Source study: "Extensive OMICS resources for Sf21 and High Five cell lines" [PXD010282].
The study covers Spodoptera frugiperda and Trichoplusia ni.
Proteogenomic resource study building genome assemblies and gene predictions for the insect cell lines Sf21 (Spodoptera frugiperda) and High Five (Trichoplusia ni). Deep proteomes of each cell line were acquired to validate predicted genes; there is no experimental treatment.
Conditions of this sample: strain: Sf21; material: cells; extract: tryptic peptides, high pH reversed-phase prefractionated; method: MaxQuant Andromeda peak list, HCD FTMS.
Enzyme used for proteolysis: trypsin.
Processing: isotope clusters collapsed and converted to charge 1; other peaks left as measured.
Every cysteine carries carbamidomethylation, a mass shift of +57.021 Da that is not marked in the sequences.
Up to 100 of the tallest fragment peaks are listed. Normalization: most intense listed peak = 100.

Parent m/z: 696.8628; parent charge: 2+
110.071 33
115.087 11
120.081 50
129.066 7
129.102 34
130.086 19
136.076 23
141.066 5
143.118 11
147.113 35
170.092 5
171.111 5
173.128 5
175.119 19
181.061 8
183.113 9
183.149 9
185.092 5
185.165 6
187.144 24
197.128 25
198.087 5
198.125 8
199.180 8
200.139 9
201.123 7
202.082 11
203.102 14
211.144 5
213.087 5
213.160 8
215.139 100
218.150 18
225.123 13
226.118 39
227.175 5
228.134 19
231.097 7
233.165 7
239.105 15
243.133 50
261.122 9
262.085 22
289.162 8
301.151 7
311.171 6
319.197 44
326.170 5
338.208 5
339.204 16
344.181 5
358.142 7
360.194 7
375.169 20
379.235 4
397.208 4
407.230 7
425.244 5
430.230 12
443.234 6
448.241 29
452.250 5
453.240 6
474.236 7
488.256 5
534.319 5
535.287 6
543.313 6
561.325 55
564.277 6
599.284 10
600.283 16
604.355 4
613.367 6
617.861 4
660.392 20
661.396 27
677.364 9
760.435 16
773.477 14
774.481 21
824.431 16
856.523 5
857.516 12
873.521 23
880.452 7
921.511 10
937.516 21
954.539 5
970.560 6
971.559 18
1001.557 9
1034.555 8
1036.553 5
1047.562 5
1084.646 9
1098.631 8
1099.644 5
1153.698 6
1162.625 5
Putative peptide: TEPQLFLEM(ox)LR, 90%
Molecular formula: C62H101N15O19S
Mass error: -0.6 ppm
Matched intensity: 16%
Bond coverage: 6 of 10
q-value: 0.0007
Neutral mass: 1391.711 Da
Stretches of unproven order: T1-E2, P3-Q4, E8-L10
Peaks accounted for: F immonium 120.081 | y1 175.119 | a2 203.102 | b2-18 213.087 | b2 231.097 | y4 564.277 | y5-64 613.367 | y5 677.364 | y6-64 760.435 | y6 824.431 | y7-64 873.521 | y7 937.516 | y8-18 1047.562 | y9-64 1098.631 | y9-64 13C 1099.644 | y9 1162.625